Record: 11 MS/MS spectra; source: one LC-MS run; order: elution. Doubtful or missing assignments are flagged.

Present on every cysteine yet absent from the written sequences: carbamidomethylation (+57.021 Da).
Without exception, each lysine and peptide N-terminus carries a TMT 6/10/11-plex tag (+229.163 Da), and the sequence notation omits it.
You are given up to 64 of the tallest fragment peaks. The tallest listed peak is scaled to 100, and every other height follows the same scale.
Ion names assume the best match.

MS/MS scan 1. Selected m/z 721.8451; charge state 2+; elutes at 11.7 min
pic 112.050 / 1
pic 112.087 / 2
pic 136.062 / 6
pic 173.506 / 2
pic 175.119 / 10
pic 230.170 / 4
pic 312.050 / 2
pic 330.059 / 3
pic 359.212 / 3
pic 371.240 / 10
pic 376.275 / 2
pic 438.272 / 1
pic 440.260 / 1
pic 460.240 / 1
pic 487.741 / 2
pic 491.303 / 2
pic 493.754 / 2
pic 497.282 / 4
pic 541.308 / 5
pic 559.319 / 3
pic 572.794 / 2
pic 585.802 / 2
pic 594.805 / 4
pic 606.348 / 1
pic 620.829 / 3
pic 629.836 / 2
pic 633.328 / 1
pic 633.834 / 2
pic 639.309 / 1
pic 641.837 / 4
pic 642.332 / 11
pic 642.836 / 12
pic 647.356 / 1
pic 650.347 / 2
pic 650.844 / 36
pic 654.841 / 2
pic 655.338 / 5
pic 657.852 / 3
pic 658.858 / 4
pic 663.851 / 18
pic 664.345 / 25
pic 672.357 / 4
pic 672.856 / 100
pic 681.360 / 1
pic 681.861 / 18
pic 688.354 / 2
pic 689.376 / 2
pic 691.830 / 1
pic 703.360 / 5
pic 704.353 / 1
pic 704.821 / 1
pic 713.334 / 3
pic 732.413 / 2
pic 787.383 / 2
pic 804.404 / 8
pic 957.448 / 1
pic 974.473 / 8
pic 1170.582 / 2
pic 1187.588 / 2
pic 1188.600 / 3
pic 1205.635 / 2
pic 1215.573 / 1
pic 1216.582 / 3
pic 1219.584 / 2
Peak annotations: 112.087 -> R-NH3 immonium, 175.119 -> y1, 230.170 -> whole tag, 359.212 -> b1, 371.240 -> y3, 440.260 -> y4-H3PO4, 487.741 -> b7-H3PO4 2+, 493.754 -> y9-H3PO4 2+, 541.308 -> y5-H3PO4, 585.802 -> b9-H3PO4 2+, 672.357 -> b4-NH3, 672.856 -> p-H3PO4 2+, 689.376 -> b4, 713.334 -> p-NH3 2+, 787.383 -> b5-NH3, 804.404 -> b5, 974.473 -> b7-H3PO4
Top hit: ESSRDTS[Phospho]PVR, 0.95
Modified residues: phosphorylation on S7 | Share of listed intensity explained: 43% | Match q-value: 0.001 | Protein's organism: Homo sapiens | Precursor neutral mass: 1441.676 Da

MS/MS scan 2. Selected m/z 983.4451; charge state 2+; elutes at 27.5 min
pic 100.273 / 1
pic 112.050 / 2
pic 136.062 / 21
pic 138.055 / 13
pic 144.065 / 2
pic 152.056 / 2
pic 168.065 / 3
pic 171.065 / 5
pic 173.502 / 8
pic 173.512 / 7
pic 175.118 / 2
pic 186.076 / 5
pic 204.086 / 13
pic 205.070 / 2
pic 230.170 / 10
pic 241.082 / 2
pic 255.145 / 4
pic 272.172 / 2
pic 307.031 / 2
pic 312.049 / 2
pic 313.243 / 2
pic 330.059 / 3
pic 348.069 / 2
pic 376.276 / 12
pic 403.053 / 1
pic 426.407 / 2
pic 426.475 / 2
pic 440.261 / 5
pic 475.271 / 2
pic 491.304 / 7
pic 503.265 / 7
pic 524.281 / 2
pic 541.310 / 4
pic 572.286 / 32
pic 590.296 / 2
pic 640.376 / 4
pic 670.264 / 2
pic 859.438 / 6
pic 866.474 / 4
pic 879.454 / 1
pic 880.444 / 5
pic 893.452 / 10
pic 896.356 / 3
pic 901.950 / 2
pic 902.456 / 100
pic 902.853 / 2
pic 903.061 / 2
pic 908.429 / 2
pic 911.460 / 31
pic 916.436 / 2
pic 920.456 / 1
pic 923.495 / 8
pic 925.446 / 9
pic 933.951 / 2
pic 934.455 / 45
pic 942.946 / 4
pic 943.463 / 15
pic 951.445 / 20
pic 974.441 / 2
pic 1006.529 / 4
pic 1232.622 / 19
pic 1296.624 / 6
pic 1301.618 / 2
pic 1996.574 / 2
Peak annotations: 175.118 -> y1, 230.170 -> whole tag, 255.145 -> y2-NH3, 272.172 -> y2, 440.261 -> y4, 475.271 -> a3, 503.265 -> b3, 524.281 -> y5-NH3, 541.310 -> y5, 572.286 -> b4-H3PO4, 640.376 -> y6, 670.264 -> b4, 866.474 -> y8, 896.356 -> b6, 923.495 -> y9, 934.455 -> p-H3PO4 2+, 951.445 -> p-CH4SO 2+, 974.441 -> p-H2O 2+, 1006.529 -> y10-CH4SO, 1232.622 -> y12-CH4SO, 1296.624 -> y12
Top hit: GSES[Phospho]PEM[Oxidation]GPEVTPAPR, 0.99
Modified residues: phosphorylation on S4 and oxidation on M7 | Share of listed intensity explained: 37% | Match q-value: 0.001 | Protein's organism: Homo sapiens | Precursor neutral mass: 1964.876 Da

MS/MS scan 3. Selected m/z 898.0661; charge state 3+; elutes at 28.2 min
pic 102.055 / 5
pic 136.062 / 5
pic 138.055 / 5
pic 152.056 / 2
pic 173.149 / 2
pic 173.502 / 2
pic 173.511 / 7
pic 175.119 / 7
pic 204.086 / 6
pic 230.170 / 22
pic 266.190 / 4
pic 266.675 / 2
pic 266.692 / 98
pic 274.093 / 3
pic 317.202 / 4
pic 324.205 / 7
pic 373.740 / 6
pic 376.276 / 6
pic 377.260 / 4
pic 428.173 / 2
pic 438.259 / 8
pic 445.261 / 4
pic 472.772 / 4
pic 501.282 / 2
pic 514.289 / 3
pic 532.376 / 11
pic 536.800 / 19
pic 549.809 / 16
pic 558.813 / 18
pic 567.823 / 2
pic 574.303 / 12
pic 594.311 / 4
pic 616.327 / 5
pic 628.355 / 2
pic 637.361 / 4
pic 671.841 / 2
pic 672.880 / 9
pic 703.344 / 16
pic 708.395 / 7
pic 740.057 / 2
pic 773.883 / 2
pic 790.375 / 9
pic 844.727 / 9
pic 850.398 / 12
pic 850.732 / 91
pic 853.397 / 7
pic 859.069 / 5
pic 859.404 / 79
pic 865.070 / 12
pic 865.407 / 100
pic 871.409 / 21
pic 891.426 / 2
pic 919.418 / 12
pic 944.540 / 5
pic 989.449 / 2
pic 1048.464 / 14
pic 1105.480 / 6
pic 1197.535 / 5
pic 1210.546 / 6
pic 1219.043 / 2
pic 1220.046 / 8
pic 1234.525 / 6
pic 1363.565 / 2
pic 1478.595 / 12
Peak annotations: 102.055 -> E immonium, 175.119 -> y1, 230.170 -> whole tag, 266.692 -> y2 2+, 317.202 -> b1, 324.205 -> y3 2+, 373.740 -> y4 2+, 438.259 -> y5 2+, 445.261 -> b2, 472.772 -> y6-H3PO4 2+, 532.376 -> y2, 558.813 -> y8-H3PO4 2+, 574.303 -> b3, 616.327 -> y9-H3PO4 2+, 703.344 -> b4, 773.883 -> y12-H3PO4 2+, 790.375 -> b5, 865.407 -> p-H3PO4 3+, 891.426 -> a6, 919.418 -> b6, 944.540 -> y6-H3PO4, 1048.464 -> b7, 1105.480 -> b8, 1210.546 -> b18-H3PO4 2+, 1234.525 -> b9, 1363.565 -> b10, 1478.595 -> b11
Top hit: SQEESEEGEEDATS[Phospho]EVDKR, 0.98
Modified residues: phosphorylation on S14 | Share of listed intensity explained: 52% | Protein's organism: Homo sapiens | Precursor neutral mass: 2691.176 Da

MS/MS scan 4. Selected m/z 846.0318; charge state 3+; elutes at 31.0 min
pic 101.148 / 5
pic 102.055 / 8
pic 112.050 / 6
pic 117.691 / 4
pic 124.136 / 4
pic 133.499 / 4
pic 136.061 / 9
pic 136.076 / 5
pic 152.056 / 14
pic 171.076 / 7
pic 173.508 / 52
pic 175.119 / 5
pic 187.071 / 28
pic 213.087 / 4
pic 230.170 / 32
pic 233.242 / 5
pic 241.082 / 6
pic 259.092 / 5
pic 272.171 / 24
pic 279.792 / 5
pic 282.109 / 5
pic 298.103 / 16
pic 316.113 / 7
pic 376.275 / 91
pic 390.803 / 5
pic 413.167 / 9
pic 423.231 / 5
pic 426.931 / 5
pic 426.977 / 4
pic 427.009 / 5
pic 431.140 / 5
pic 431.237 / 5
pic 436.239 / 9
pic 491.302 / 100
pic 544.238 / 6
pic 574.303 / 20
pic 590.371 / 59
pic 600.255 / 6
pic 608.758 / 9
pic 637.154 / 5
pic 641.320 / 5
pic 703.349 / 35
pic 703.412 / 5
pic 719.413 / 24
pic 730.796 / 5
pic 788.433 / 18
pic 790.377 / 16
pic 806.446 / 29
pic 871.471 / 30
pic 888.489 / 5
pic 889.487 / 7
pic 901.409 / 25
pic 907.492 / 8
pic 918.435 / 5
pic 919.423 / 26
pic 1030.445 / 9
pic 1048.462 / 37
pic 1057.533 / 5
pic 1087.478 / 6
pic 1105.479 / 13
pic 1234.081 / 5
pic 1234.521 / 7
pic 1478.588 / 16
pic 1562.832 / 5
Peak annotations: 102.055 -> E immonium, 187.071 -> int. EG, 230.170 -> whole tag, 241.082 -> int. EE-H2O, 259.092 -> int. EE, 298.103 -> int. EEG-H2O, 316.113 -> int. EEG, 376.275 -> y1, 431.140 -> int. GEED, 491.302 -> y2, 574.303 -> b3, 590.371 -> y3, 703.349 -> b4, 719.413 -> y4, 788.433 -> y5-H2O, 790.377 -> b5, 806.446 -> y5, 889.487 -> y6-H3PO4, 901.409 -> b6-H2O, 919.423 -> b6, 1030.445 -> b7-H2O, 1048.462 -> b7, 1087.478 -> b8-H2O, 1105.479 -> b8, 1234.521 -> b9, 1478.588 -> b11
Top hit: SQEESEEGEEDAT[Phospho]SEVDK, 0.60; alternatively SQEESEEGEEDATS[Phospho]EVDK, 0.40
Protein's organism: Homo sapiens | Precursor neutral mass: 2535.074 Da

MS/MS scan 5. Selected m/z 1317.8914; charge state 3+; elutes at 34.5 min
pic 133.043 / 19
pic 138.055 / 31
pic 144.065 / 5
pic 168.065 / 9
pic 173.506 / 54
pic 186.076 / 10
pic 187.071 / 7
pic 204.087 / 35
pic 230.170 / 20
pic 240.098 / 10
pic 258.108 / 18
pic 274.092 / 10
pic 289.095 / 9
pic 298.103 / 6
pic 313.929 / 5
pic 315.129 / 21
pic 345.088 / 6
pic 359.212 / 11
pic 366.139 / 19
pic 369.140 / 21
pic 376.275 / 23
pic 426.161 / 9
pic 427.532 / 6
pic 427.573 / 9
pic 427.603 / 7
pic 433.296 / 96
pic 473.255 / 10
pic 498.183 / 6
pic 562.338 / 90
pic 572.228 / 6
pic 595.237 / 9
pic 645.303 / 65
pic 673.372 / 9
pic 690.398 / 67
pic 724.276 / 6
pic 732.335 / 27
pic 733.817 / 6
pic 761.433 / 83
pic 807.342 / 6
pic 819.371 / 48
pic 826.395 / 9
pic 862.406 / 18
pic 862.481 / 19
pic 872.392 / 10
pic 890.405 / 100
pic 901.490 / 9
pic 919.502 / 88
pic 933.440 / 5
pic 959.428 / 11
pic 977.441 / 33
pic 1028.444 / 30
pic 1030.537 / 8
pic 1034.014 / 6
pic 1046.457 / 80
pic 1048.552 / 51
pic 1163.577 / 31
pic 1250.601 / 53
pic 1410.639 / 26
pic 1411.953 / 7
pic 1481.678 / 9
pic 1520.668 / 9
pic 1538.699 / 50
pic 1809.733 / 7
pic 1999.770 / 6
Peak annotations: 133.043 -> C(cam) immonium, 187.071 -> int. GE, 230.170 -> whole tag, 240.098 -> int. EQ-H2O, 258.108 -> int. EQ, 289.095 -> int. GAC, 315.129 -> int. EQG, 359.212 -> b1, 376.275 -> y1, 433.296 -> y2, 473.255 -> b3, 562.338 -> y3, 645.303 -> b5, 673.372 -> y4-NH3, 690.398 -> y4, 732.335 -> b6, 761.433 -> y5, 819.371 -> b7, 826.395 -> y14 2+, 862.406 -> a8, 862.481 -> y6, 872.392 -> b8-H2O, 890.405 -> b8, 901.490 -> y7-H2O, 919.502 -> y7, 959.428 -> b9-H2O, 977.441 -> b9, 1030.537 -> y8-H2O, 1046.457 -> b10-H3PO4, 1048.552 -> y8, 1163.577 -> y9, 1250.601 -> y10, 1410.639 -> y11, 1481.678 -> y12, 1538.699 -> y13
Top hit: EGGGDSSASS[Phospho]PTEEEQEQGEIGACSDEGTAQEGK, 0.95
Modified residues: phosphorylation on S10 | Share of listed intensity explained: 78% | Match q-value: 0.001 | Protein's organism: Homo sapiens | Precursor neutral mass: 3950.652 Da

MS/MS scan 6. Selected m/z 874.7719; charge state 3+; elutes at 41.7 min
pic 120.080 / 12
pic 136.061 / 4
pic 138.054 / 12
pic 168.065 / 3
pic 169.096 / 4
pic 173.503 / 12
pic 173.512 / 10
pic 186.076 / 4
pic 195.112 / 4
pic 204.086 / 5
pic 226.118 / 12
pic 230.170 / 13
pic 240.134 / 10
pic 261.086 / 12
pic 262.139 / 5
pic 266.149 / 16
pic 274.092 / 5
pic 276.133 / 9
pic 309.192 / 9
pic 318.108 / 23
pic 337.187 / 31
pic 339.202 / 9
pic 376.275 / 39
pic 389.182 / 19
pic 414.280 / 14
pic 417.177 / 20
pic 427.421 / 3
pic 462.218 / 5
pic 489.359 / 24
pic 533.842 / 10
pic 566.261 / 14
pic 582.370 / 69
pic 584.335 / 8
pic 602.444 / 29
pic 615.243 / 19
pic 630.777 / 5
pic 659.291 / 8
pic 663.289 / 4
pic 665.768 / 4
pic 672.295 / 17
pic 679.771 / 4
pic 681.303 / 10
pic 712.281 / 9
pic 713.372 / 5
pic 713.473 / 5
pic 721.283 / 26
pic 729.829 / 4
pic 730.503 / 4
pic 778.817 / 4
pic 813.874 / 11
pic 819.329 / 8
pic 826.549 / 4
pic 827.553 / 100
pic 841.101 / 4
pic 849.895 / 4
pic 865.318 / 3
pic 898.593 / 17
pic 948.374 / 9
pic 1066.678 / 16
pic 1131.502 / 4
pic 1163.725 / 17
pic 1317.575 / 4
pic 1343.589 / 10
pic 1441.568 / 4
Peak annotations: 169.096 -> int. PA, 195.112 -> int. PP, 226.118 -> int. PQ, 230.170 -> whole tag, 240.134 -> int. PAA, 266.149 -> int. PPA, 337.187 -> int. PPAA, 339.202 -> int. PQL, 376.275 -> y1, 414.280 -> y5 2+, 489.359 -> y2, 533.842 -> y8 2+, 566.261 -> b8-H3PO4 2+, 582.370 -> y9 2+, 584.335 -> b3-H2O, 602.444 -> y3, 615.243 -> b8 2+, 630.777 -> b9-H3PO4 2+, 679.771 -> b9 2+, 681.303 -> b10-H3PO4 2+, 713.372 -> b4-H2O, 713.473 -> y4-NH3, 721.283 -> b10-H2O 2+, 729.829 -> b11-H3PO4 2+, 730.503 -> y4, 778.817 -> b11 2+, 813.874 -> b13-H3PO4 2+, 827.553 -> y5, 898.593 -> y6, 1066.678 -> y8, 1131.502 -> b8-H3PO4, 1163.725 -> y9, 1441.568 -> b10-H2O
Top hit: RESESES[Phospho]DETPPAAPQLIK, 0.50; alternatively RESES[Phospho]ESDETPPAAPQLIK, 0.25; alternatively RES[Phospho]ESESDETPPAAPQLIK, 0.20
Protein's organism: Homo sapiens | Precursor neutral mass: 2621.294 Da

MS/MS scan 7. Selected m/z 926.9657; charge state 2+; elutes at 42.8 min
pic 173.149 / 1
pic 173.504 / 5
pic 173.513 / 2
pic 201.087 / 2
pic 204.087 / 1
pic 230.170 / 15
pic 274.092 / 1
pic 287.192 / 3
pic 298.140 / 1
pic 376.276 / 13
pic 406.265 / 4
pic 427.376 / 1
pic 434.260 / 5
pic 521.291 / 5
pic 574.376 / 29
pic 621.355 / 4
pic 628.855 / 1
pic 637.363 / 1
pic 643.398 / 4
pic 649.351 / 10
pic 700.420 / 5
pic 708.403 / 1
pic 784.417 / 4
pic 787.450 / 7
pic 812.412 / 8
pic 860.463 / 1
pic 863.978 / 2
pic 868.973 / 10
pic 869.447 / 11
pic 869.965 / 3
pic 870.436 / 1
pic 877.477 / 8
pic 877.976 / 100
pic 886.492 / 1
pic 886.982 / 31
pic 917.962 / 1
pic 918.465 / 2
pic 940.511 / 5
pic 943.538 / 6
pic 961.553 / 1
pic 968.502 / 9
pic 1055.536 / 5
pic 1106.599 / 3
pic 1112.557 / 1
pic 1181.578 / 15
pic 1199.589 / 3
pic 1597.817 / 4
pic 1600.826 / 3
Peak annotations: 230.170 -> whole tag, 287.192 -> b1, 376.276 -> y1, 406.265 -> a2, 434.260 -> b2, 521.291 -> b3, 574.376 -> y3, 621.355 -> a4, 643.398 -> y4-H3PO4, 649.351 -> b4, 700.420 -> y5-H3PO4, 784.417 -> a5, 787.450 -> y6-H3PO4, 812.412 -> b5, 877.976 -> p-H3PO4 2+, 917.962 -> p-H2O 2+, 918.465 -> p-H2O 2+ 13C, 940.511 -> a7, 943.538 -> y8-H3PO4, 968.502 -> b7, 1055.536 -> b8, 1106.599 -> y9-H3PO4, 1112.557 -> b9, 1181.578 -> b10-H3PO4
Top hit: GFSQYGVSGS[Phospho]PTK, 0.98
Modified residues: phosphorylation on S10 | Share of listed intensity explained: 73% | Protein's organism: Homo sapiens | Precursor neutral mass: 1851.917 Da

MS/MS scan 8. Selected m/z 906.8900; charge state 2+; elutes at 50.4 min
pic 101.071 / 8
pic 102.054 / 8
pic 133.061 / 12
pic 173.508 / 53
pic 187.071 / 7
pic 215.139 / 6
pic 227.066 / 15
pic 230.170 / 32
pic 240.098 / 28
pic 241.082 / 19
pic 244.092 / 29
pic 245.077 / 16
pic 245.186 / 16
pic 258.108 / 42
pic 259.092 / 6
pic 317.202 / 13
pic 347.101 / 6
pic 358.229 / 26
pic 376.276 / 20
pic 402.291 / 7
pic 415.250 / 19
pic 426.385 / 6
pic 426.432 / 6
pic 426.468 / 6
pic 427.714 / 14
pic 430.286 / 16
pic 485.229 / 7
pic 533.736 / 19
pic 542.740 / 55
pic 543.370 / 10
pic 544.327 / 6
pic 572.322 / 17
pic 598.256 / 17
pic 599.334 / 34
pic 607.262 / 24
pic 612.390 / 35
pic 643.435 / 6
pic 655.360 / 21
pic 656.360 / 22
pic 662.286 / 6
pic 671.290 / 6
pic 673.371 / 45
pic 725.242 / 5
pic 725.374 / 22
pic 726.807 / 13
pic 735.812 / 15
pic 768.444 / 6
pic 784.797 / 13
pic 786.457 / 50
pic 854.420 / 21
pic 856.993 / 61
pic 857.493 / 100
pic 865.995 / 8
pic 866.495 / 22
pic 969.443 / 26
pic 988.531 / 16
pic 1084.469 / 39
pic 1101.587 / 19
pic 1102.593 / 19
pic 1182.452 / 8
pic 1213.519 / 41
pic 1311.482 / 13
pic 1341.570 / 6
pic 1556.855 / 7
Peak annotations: 101.071 -> Q immonium, 102.054 -> E immonium, 230.170 -> whole tag, 245.186 -> y2, 358.229 -> b1, 415.250 -> b2, 599.334 -> b4, 656.360 -> b5, 725.374 -> b6-H3PO4, 854.420 -> b7-H3PO4, 969.443 -> b8-H3PO4, 1084.469 -> b9-H3PO4, 1182.452 -> b9, 1213.519 -> b10-H3PO4, 1311.482 -> b10, 1341.570 -> b11-H3PO4
Top hit: QGPSGS[Phospho]EDDEQELL, 0.99
Modified residues: phosphorylation on S6 | Share of listed intensity explained: 26% | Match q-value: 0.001 | Protein's organism: Homo sapiens | Precursor neutral mass: 1811.765 Da

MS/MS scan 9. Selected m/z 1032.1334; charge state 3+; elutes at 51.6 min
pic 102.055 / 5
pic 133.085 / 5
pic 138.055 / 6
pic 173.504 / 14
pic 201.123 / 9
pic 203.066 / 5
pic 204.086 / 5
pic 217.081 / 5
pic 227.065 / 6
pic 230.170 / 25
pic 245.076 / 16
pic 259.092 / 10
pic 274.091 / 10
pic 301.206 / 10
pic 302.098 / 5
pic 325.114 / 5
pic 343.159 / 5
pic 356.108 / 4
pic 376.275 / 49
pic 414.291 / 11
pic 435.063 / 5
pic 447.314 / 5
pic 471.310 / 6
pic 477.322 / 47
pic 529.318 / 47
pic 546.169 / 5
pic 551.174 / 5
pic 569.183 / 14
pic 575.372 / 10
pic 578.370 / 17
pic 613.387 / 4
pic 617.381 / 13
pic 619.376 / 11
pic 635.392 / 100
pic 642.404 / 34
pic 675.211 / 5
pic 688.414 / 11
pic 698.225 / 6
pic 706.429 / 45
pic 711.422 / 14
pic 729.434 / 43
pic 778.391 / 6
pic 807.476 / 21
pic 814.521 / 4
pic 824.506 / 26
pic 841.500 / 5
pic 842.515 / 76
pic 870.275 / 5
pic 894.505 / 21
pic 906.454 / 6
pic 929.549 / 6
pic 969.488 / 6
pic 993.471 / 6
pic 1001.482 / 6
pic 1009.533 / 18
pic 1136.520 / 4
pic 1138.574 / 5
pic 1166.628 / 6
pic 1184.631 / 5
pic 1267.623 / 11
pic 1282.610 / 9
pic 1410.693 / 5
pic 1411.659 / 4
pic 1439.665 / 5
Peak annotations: 102.055 -> E immonium, 201.123 -> int. IS, 203.066 -> int. DS, 217.081 -> int. ED-CO, 227.065 -> int. ED-H2O, 230.170 -> whole tag, 245.076 -> int. ED, 259.092 -> int. EE, 301.206 -> b1, 302.098 -> int. DEG, 376.275 -> y1, 414.291 -> b2, 477.322 -> y2, 529.318 -> b3, 578.370 -> y3, 617.381 -> y4-H2O, 635.392 -> y4, 642.404 -> b4, 688.414 -> y5-H2O, 706.429 -> y5, 711.422 -> b5-H2O, 729.434 -> b5, 807.476 -> y6, 814.521 -> a6, 824.506 -> b6-H2O, 842.515 -> b6, 894.505 -> y7, 929.549 -> b7, 1009.533 -> y8, 1138.574 -> y9, 1184.631 -> b10-H3PO4, 1267.623 -> y10, 1282.610 -> b10, 1411.659 -> b11, 1439.665 -> y12
Top hit: ALDISLSS[Phospho]GEEDEGDEEDSTAGTTK, 0.95
Modified residues: phosphorylation on S8 | Share of listed intensity explained: 80% | Protein's organism: Homo sapiens | Precursor neutral mass: 3093.378 Da

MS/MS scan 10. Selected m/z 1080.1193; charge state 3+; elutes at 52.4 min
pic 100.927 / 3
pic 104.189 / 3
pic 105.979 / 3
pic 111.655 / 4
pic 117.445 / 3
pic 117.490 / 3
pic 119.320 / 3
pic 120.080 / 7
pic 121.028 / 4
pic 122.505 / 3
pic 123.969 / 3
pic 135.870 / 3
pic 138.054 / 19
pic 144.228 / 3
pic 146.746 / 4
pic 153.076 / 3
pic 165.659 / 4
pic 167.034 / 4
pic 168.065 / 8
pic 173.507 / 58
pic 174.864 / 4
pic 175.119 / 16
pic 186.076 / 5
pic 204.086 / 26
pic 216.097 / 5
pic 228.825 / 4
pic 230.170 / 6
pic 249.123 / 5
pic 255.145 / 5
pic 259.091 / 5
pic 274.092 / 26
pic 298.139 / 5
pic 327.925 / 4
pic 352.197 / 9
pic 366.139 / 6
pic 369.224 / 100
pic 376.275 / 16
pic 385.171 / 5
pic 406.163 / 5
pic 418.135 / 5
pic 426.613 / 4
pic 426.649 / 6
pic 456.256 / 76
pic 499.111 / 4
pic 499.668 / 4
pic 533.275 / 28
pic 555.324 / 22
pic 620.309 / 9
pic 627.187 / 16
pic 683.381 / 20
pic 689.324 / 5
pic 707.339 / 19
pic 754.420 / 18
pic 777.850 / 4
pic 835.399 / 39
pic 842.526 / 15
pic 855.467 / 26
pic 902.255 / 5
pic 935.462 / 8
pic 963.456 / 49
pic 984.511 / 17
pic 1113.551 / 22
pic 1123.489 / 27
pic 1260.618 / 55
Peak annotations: 120.080 -> F immonium, 175.119 -> y1, 216.097 -> int. SQ, 230.170 -> whole tag, 255.145 -> y2-NH3, 259.091 -> int. EE, 352.197 -> y3-NH3, 369.224 -> y3, 406.163 -> int. FEE, 456.256 -> y4, 533.275 -> b3, 555.324 -> y5, 620.309 -> b4, 683.381 -> y6, 689.324 -> b5-H2O, 707.339 -> b5, 754.420 -> y7, 835.399 -> b6, 855.467 -> y8, 935.462 -> a7, 963.456 -> b7, 984.511 -> y9, 1113.551 -> y10, 1123.489 -> b8, 1260.618 -> y11
Top hit: STDSSQQCSS[Phospho]EDEDIFEETAQVSPPR, 0.65; alternatively STDSSQQCS[Phospho]SEDEDIFEETAQVSPPR, 0.35
Protein's organism: Homo sapiens | Precursor neutral mass: 3237.336 Da

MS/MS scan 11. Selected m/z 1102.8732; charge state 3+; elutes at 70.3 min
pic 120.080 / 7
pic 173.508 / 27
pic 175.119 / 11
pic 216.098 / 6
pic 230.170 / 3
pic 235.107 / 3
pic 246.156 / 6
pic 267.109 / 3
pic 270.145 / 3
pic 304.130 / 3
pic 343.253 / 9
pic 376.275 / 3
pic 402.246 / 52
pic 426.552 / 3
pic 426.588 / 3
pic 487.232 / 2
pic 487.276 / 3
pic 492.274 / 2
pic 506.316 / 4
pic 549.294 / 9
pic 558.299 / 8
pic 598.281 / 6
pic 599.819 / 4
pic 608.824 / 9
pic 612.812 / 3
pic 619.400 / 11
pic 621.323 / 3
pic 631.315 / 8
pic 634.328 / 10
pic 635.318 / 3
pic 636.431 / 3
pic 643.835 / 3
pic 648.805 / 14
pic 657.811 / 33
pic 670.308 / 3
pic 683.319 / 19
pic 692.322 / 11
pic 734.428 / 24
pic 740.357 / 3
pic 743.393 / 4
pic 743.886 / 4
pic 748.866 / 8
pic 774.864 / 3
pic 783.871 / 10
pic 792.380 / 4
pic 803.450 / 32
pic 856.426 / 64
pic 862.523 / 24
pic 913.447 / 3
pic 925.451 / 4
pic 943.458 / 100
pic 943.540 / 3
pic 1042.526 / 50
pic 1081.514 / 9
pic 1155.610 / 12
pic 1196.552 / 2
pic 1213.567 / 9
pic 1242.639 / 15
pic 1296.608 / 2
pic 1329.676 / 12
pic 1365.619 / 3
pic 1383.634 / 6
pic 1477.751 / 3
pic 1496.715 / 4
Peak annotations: 120.080 -> F immonium, 175.119 -> y1, 216.098 -> int. TN, 230.170 -> whole tag, 235.107 -> int. SF, 246.156 -> y2, 343.253 -> b1, 402.246 -> y4, 506.316 -> b2, 619.400 -> b3, 631.315 -> y7, 734.428 -> b4, 803.450 -> b5-H3PO4, 856.426 -> y9, 925.451 -> y10-H2O, 943.458 -> y10, 1042.526 -> y11, 1081.514 -> b7-H2O, 1155.610 -> y12, 1196.552 -> b8-NH3, 1213.567 -> b8, 1242.639 -> y13, 1296.608 -> b9-H2O, 1329.676 -> y14, 1383.634 -> b10-H2O, 1496.715 -> b11-H2O
Top hit: IYIDS[Phospho]PTNTSISAASFSSLVSPQGGDGVAR, 0.98
Modified residues: phosphorylation on S5 | Share of listed intensity explained: 64% | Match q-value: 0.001 | Protein's organism: Homo sapiens | Precursor neutral mass: 3305.598 Da

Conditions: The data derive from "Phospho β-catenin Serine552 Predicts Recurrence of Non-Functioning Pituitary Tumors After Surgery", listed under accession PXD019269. The sample analysed here came from Homo sapiens. Sample conditions: material: pituitary tumour tissue; clinical group: non-functioning pituitary tumour; extract: TiO2 phosphopeptide enrichment; tmt channels: non-invasive/non-recurrent (126), invasive (127, 129), recurrent (130); fraction: bRPLC fraction 9. Peptides were generated by digestion with trypsin. The spectra come from LTQ Orbitrap, and fragmentation was by HCD.